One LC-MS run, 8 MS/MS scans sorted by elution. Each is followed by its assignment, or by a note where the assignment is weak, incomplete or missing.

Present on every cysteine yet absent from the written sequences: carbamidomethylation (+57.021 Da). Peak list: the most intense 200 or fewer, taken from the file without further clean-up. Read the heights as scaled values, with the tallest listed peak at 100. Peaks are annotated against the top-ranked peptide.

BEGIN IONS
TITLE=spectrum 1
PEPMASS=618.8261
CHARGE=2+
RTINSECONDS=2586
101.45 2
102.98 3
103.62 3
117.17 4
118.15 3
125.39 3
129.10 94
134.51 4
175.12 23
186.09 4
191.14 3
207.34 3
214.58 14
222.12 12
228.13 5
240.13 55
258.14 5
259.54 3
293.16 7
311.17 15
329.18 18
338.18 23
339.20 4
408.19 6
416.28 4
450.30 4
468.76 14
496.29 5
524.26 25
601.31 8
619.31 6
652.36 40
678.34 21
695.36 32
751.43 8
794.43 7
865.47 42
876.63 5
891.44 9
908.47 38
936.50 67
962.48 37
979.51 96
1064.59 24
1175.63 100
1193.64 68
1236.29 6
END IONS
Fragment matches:
175.12	y1 +R
338.18	y2 +Y
524.26	y3 +W
695.36	y4 +K(carb)
794.43	y5 +V
908.47	y6 +N
979.51	y7 +A
258.14	b2 +EK
329.18	b3 +A
678.34	y4-NH3
891.44	y6-NH3
962.48	y7-NH3
240.13	b2-H2O
311.17	b3-H2O
186.09	internal AN
Suggested sequence: EKANVK(carb)WYR - good, 90%
Modified residues: carbamylation on K6; Precursor mass error: -2.8 ppm; Bonds covered: 7 of 8; Source protein: Titin (Ttn, A2ASS6)

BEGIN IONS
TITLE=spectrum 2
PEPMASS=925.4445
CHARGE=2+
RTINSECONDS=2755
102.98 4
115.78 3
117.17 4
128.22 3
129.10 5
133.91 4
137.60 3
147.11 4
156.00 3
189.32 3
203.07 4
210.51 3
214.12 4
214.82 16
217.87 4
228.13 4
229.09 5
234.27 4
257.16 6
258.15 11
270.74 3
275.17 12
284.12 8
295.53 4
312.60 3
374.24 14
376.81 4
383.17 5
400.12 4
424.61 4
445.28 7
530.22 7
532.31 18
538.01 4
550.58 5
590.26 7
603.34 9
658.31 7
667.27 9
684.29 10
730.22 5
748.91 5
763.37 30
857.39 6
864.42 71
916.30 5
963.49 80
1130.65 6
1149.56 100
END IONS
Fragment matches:
147.11	y1 +K
275.17	y2 +Q
374.24	y3 +V
445.28	y4 +A
532.31	y5 +S
603.34	y6 +A
763.37	y7 +C
864.42	y8 +T
963.49	y9 +V
1149.56	y10 +W
203.07	b2 +DS
530.22	b5 +VNN
129.10	y1-H2O
257.16	y2-H2O
258.15	y2-NH3
284.12	b3-H2O
214.12	internal VN
228.13	internal VQ
229.09	internal NN
Suggested sequence: DSVNNK(ac)WVTCASAVQK picked at isotope +1 - good, 95%
Modified residues: acetylation on K6; Bonds covered: 12 of 15; Source protein: Titin (Ttn, A2ASS6)

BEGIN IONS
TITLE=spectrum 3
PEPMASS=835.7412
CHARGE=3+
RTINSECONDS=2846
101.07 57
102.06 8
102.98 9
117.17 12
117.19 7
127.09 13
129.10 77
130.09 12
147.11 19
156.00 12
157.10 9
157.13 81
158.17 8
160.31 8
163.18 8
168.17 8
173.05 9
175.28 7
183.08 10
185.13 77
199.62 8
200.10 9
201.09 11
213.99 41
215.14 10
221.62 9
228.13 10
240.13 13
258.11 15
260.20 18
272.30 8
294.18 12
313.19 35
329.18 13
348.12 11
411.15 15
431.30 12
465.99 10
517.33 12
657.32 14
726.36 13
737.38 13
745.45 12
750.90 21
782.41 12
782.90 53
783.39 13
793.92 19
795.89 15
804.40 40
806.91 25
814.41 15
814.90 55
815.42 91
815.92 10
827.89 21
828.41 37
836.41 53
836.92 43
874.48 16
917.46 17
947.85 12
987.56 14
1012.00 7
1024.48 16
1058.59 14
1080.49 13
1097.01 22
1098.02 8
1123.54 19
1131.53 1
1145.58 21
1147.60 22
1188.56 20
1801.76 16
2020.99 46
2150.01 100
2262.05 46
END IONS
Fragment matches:
147.11	y1 +K
260.20	y2 +L
517.33	y4 +EK
745.45	y6 +LD
874.48	y7 +Q(deam)
815.42	y13++
1097.01	y18++
185.13	b2 +LA
313.19	b3 +Q
129.10	y1-H2O
130.09	y1-NH3
806.91	y13-NH3++
157.13	a2
348.12	internal TMD
101.07	Q immonium
102.06	E immonium
815.92	y13++ M+1
Suggested sequence: LAQESTMDVENDK(ac)QQ(deam)LDEKLK - fair, 80%; or LAQESTMDVEN(deam)DK(ac)QQLDEKLK - speculative, 5%
Source protein: Myosin-1 (Myh1, Q5SX40)

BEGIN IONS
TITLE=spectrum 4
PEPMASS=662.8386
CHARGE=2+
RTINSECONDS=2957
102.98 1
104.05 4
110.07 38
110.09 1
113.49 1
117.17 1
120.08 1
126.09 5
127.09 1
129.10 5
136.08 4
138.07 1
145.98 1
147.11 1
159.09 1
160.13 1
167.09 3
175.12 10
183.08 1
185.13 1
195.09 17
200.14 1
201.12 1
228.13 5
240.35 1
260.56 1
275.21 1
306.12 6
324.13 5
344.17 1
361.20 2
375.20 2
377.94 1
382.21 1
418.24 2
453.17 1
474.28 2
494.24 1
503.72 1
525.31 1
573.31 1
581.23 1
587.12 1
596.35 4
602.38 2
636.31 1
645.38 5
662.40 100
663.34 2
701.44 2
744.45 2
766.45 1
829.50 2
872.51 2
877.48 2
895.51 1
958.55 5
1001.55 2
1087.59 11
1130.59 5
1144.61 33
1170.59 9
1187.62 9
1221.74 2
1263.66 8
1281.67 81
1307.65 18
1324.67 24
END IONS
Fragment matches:
175.12	y1 +R
361.20	y2 +W
474.28	y3 +I
645.38	y4 +K(carb)
744.45	y5 +V
872.51	y6 +Q
1001.55	y7 +E
1130.59	y8 +E
1187.62	y9 +G
195.09	b2 +HG
324.13	b3 +E
453.17	b4 +E
581.23	b5 +Q
344.17	y2-NH3
1170.59	y9-NH3
306.12	b3-H2O
167.09	a2
1324.67	prec
110.07	H immonium
159.09	W immonium
Suggested sequence: HGEEQVK(carb)IWR - good, 90%
Modified residues: carbamylation on K7; Precursor mass error: -4.3 ppm; Bonds covered: 9 of 9; Source protein: Phosphoglycerate mutase 2 (Pgam2, O70250)

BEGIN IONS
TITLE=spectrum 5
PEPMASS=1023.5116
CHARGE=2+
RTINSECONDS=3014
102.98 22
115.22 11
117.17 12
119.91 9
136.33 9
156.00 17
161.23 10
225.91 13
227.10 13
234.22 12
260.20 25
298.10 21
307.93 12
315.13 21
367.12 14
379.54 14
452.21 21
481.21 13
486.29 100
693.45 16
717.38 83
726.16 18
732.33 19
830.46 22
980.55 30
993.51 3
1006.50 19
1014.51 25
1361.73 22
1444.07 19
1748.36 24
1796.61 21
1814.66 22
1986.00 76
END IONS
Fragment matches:
260.20	y2 +IK
486.29	y4 +PE
717.38	y7 +SGS
830.46	y8 +I
315.13	b3 +QGE
298.10	b3-NH3
Suggested sequence: QGESIQLECK(ac)ISGSPEIK picked at isotope +1 - good, 90%
Modified residues: acetylation on K10; Bonds covered: 5 of 17; Source protein: Titin (Ttn, A2ASS6)

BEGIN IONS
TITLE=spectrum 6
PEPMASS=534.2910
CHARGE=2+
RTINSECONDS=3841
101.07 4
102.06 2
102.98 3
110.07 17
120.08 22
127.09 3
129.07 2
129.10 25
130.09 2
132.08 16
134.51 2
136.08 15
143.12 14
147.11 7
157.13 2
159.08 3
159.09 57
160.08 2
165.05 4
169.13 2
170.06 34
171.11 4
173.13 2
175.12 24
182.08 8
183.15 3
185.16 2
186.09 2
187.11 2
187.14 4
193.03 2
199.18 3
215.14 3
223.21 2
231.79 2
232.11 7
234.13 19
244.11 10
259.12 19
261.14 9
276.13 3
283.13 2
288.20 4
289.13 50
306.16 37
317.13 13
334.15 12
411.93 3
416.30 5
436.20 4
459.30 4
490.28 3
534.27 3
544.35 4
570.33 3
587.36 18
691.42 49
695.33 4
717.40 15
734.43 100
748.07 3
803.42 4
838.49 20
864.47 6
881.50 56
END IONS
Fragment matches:
175.12	y1 +R
288.20	y2 +L
459.30	y3 +K(carb)
587.36	y4 +Q
734.43	y5 +F
881.50	y6 +F
334.15	b2 +WF
570.33	y4-NH3
717.40	y5-NH3
864.47	y6-NH3
306.16	a2
276.13	internal FQ
101.07	Q immonium
120.08	F immonium
159.09	W immonium
Suggested sequence: WFFQK(carb)LR - good, 90%
Modified residues: carbamylation on K5; Precursor mass error: -3.5 ppm; Bonds covered: 6 of 6; Source protein: Large ribosomal subunit protein eL27 (Rpl27, P61358)

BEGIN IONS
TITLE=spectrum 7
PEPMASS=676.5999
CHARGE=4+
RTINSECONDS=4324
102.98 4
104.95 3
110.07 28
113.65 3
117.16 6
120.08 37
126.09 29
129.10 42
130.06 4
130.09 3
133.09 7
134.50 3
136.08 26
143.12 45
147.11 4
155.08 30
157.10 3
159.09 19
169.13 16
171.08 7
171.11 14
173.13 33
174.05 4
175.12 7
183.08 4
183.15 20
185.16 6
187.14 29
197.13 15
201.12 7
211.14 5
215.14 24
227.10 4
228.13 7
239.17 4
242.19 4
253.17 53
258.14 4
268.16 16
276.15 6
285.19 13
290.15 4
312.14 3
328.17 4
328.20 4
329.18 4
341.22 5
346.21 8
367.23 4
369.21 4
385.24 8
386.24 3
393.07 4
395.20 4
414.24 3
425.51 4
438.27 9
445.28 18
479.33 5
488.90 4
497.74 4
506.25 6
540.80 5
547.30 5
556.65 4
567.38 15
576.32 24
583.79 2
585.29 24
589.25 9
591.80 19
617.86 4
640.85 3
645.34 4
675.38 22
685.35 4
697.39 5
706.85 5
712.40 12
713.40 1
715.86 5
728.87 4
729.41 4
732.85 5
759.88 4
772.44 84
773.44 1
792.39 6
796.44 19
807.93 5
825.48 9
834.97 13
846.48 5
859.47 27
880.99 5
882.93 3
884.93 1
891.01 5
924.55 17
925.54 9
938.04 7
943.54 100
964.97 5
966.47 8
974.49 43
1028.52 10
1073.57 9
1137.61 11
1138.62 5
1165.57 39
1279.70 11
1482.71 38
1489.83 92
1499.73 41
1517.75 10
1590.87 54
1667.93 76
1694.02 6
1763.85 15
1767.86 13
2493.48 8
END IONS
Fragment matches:
147.11	y1 +K
346.21	y3 +QA
445.28	y4 +V
576.32	y5 +M
772.44	y7 +PV
859.47	y8 +S
974.49	y9 +D
1073.57	y10 +V
585.29	b4
506.25	b8++
591.80	b9++ +K(carb)
715.86	b11++ +FT
1517.75	b12 +S
129.10	y1-H2O
130.09	y1-NH3
201.12	y2-NH3
328.20	y3-H2O
329.18	y3-NH3
497.74	b8-NH3++
1165.57	b9-NH3
706.85	b11-H2O++
1499.73	b12-H2O
328.17	internal PVM
386.24	internal TLK(carb)
110.07	H immonium
120.08	F immonium
136.08	Y immonium
773.44	y7 M+1
Suggested sequence: YRQHPDTLK(carb)FTSIVDSPVMVQAK - good, 90%
Modified residues: carbamylation on K9; Precursor mass error: -5.4 ppm; Bonds covered: 13 of 22; Source protein: Nebulin (Neb, A0A571BF58)

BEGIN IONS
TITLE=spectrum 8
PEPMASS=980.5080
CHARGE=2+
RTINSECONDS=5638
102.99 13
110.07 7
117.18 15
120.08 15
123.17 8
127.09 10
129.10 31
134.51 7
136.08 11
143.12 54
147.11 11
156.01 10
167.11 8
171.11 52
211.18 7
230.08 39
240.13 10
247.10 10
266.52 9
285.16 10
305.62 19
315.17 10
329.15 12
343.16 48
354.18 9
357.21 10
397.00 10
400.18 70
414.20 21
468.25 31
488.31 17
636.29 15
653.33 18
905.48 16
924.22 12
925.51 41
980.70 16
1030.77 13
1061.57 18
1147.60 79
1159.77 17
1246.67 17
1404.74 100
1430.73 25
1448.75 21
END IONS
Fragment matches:
147.11	y1 +K
488.31	y4 +LEV
171.11	b2 +AV
285.16	b3 +N
400.18	b4 +D
129.10	y1-H2O
357.21	y3-H2O
653.33	b7-H2O
143.12	a2
329.15	internal VND
343.16	internal NDL
Suggested sequence: AVNDLGTVEIECK(ac)LEVK picked at isotope +1 - fair, 80%

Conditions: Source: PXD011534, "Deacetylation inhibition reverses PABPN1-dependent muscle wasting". The sample under study is from Mus musculus. Conditions of this sample: genotype: PABPN1 knockdown (shRNA); extract: acetyl-lysine peptide enrichment. Enzyme used for proteolysis: trypsin. Source instrument: Q Exactive.